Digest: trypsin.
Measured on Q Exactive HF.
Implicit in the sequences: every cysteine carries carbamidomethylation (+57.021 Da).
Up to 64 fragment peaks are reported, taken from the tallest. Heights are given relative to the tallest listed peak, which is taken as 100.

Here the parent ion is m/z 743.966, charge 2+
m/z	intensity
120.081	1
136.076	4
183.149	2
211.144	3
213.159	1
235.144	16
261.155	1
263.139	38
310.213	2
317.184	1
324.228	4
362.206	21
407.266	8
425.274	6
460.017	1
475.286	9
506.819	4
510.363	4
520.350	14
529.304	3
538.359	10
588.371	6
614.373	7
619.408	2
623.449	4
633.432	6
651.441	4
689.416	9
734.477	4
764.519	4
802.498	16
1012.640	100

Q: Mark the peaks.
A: {"imm(Y)": 136.076, "int LP-CO": 183.149, "int LP": 211.144, "int VL": 213.159, "a2+": 235.144, "y2+": 261.155, "b2+": 263.139, "int VLP": 310.213, "int LPL": 324.228, "b3+": 362.206, "int PLLT": 425.274, "b4+": 475.286, "y9++": 506.819, "int PLLTI": 538.359, "y5+": 588.371, "int PLLTIL": 651.441, "y6+": 689.416, "y7+": 802.498, "b9+": 1012.640}

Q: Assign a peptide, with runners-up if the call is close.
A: VYVLPLLTILTNK
Est. probability: 0.99